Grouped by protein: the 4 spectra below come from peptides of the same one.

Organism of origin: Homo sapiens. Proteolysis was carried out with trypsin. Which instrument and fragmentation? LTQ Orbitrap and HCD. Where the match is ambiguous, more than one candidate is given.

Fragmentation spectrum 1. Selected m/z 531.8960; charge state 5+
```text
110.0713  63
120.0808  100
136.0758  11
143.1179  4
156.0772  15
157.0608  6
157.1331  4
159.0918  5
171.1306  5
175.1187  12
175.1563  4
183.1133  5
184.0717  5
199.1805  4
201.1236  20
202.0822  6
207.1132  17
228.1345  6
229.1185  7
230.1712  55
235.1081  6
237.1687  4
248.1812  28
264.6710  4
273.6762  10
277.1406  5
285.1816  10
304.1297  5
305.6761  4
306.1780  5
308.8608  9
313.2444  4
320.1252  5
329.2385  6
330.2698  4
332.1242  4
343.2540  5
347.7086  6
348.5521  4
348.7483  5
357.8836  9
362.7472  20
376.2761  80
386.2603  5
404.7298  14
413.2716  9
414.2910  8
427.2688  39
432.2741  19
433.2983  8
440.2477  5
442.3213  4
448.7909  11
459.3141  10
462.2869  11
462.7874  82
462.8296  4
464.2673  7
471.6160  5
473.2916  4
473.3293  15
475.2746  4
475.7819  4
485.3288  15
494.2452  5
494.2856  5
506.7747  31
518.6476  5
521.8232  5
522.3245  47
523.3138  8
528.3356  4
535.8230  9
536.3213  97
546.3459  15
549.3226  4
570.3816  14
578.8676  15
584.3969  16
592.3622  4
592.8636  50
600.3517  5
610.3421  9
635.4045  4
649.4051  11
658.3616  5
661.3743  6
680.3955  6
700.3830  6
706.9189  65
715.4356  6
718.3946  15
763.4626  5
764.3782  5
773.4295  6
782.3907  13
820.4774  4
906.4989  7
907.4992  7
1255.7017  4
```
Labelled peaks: 120.0808 -> imm(F); 536.3213 -> b5^2; 462.7874 -> b4^2; 376.2761 -> y1; 706.9189 -> b8^2; 110.0713 -> imm(H); 230.1712 -> cleaved tag; 592.8636 -> b6^2; 427.2688 -> b3^2; 362.7472 -> b2^2; 201.1236 -> int. LD-CO; 207.1132 -> int. SF-CO; 718.3946 -> y5-CH4SO; 546.3459 -> y3-CH4SO; 782.3907 -> y5; 649.4051 -> b7^2; 285.1816 -> b3^3; 459.3141 -> y2-CH4SO; 273.6762 -> y3-CH4SO^2; 357.8836 -> b5^3; 308.8608 -> b4^3; 610.3421 -> y3; 523.3138 -> y2; 229.1185 -> int. LD; 202.0822 -> int. NS; 228.1345 -> int. LN; 661.3743 -> y4-CH4SO; 235.1081 -> int. SF; 764.3782 -> y5-H2O; 471.6160 -> b8^3; 320.1252 -> int. FGD; 184.0717 -> int. NS-H2O; 763.4626 -> b9^2; 820.4774 -> b10^2; 305.6761 -> y3^2
Candidates:
- [TMT6plex]-K[TMT6plex]HEAFLLDLNSFGDSM[Oxidation]K[TMT6plex], firm

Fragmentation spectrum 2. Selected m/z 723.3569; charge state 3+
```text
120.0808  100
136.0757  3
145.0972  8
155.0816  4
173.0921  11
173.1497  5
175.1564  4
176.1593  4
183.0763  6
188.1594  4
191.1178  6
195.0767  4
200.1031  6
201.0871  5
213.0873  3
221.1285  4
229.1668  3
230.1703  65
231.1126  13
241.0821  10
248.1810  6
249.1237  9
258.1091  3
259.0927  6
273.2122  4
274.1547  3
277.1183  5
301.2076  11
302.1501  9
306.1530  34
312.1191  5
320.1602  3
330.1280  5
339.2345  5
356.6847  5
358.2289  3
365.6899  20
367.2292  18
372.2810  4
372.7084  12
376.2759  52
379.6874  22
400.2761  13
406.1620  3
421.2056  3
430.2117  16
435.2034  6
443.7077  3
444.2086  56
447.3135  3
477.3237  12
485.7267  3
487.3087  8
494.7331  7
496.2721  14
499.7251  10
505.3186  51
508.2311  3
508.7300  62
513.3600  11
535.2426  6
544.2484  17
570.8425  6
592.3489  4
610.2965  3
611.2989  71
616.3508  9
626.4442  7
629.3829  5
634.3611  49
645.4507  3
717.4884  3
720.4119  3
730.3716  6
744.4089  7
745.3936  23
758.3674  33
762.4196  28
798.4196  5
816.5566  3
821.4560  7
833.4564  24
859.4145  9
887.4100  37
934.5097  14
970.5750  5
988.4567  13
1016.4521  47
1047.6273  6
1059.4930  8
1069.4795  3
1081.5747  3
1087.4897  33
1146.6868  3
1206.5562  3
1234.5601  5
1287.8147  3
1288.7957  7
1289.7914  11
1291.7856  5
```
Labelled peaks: 120.0808 -> imm(F); 611.2989 -> b3; 230.1703 -> cleaved tag; 508.7300 -> b6^2; 444.2086 -> b5^2; 376.2759 -> y1; 505.3186 -> y2; 634.3611 -> y3; 1016.4521 -> b6; 887.4100 -> b5; 306.1530 -> b3^2; 1087.4897 -> b7; 758.3674 -> b4; 762.4196 -> y4; 833.4564 -> y5; 745.3936 -> y4-NH3; 379.6874 -> b4^2; 367.2292 -> b1; 544.2484 -> b7^2; 934.5097 -> y6; 496.2721 -> b2; 988.4567 -> a6; 231.1126 -> int. FT-H2O; 372.7084 -> y4-H2O^2; 173.0921 -> int. TA; 241.0821 -> int. EE-H2O; 499.7251 -> b6-H2O^2; 249.1237 -> int. FT; 616.3508 -> y3-H2O; 859.4145 -> a5; 302.1501 -> int. AFT-H2O; 145.0972 -> int. TA-CO; 487.3087 -> y2-H2O; 1059.4930 -> a7; 744.4089 -> y4-H2O; 183.0763 -> int. EA-H2O; 730.3716 -> a4; 535.2426 -> b7-H2O^2; 259.0927 -> int. EE; 435.2034 -> b5-H2O^2; 200.1031 -> int. AQ; 201.0871 -> int. EA; 312.1191 -> int. EEA-H2O; 1234.5601 -> b8; 330.1280 -> int. EEA; 277.1183 -> int. FE; 339.2345 -> a1; 221.1285 -> int. FT-CO; 155.0816 -> int. TA-H2O; 1069.4795 -> b7-H2O; 1081.5747 -> y7; 406.1620 -> int. FEE; 1206.5562 -> a8; 320.1602 -> int. AFT; 258.1091 -> int. QE
Candidates:
- [TMT6plex]-HEDFEEAFTAQEEK[TMT6plex], firm
Likely interfering peptide: [TMT6plex]-AVLLTQDTK[TMT6plex] (2+, m/z 723.95): 400.2761 -> b2; 477.3237 -> y2; 513.3600 -> b3; 592.3489 -> y3; 626.4442 -> b4; 720.4119 -> y4; 821.4560 -> y5; 970.5750 -> b7; 1047.6273 -> y7; 1146.6868 -> y8

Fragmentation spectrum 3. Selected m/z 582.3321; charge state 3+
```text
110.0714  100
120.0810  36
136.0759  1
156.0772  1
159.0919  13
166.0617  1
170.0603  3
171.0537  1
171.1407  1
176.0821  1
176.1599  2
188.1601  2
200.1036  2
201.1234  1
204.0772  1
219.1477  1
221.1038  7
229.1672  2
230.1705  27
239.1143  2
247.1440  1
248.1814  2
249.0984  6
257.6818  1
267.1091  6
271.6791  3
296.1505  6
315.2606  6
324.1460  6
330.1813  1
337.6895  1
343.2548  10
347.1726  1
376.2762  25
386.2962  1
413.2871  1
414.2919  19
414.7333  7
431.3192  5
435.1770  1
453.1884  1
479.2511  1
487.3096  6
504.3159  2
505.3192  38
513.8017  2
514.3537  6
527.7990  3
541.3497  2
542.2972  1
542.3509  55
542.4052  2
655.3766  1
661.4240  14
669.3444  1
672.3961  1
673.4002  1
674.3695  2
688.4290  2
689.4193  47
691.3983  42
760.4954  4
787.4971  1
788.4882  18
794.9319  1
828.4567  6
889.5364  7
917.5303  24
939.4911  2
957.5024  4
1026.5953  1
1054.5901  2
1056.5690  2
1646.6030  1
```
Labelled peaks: 110.0714 -> imm(H); 542.3509 -> b3; 689.4193 -> b4; 691.3983 -> y3; 505.3192 -> y2; 120.0810 -> imm(F); 230.1705 -> cleaved tag; 376.2762 -> y1; 917.5303 -> b6; 414.2919 -> b2; 788.4882 -> b5; 661.4240 -> a4; 159.0919 -> imm(W); 343.2548 -> b1; 414.7333 -> y4^2; 889.5364 -> a6; 828.4567 -> y4; 249.0984 -> int. EH-H2O; 267.1091 -> int. EH; 487.3096 -> y2-H2O; 324.1460 -> int. HW; 296.1505 -> int. HW-CO; 514.3537 -> a3; 315.2606 -> a1; 957.5024 -> y5; 760.4954 -> a5; 527.7990 -> b7^2; 674.3695 -> y3-NH3; 939.4911 -> y5-H2O; 200.1036 -> int. AQ; 239.1143 -> int. EH-CO; 1056.5690 -> y6; 1054.5901 -> b7; 219.1477 -> int. FV-CO; 1026.5953 -> a7; 386.2962 -> a2; 453.1884 -> int. EHW; 347.1726 -> int. AQF; 672.3961 -> b4-NH3; 337.6895 -> y3-NH3^2; 435.1770 -> int. EHW-H2O; 479.2511 -> y5^2; 247.1440 -> int. FV
Candidates:
- [TMT6plex]-LAQFVEHWEK[TMT6plex], firm

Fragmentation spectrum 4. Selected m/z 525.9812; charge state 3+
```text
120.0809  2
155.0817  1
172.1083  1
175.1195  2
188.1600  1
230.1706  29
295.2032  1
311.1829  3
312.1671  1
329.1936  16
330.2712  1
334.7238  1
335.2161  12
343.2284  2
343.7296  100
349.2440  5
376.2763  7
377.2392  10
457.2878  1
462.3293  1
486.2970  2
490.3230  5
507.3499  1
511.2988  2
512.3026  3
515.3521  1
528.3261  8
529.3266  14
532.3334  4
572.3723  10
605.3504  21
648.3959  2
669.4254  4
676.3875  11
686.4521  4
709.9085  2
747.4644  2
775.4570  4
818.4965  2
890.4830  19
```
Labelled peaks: 343.7296 -> y4^2; 230.1706 -> cleaved tag; 605.3504 -> b3; 890.4830 -> b6; 335.2161 -> y4-NH3^2; 676.3875 -> b4; 572.3723 -> y3-NH3; 377.2392 -> b1; 376.2763 -> y1; 349.2440 -> a1; 490.3230 -> b2; 669.4254 -> y4-NH3; 686.4521 -> y4; 775.4570 -> b5; 311.1829 -> int. PGR; 486.2970 -> y7^2; 747.4644 -> a5; 120.0809 -> imm(F); 648.3959 -> a4; 515.3521 -> y2-NH3; 155.0817 -> int. PG; 295.2032 -> y3^2; 462.3293 -> a2
Candidates:
- [TMT6plex]-FLDAVDPGRK[TMT6plex], firm

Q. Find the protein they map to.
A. Spectrin alpha chain, erythrocytic 1 (SPTA1, P02549).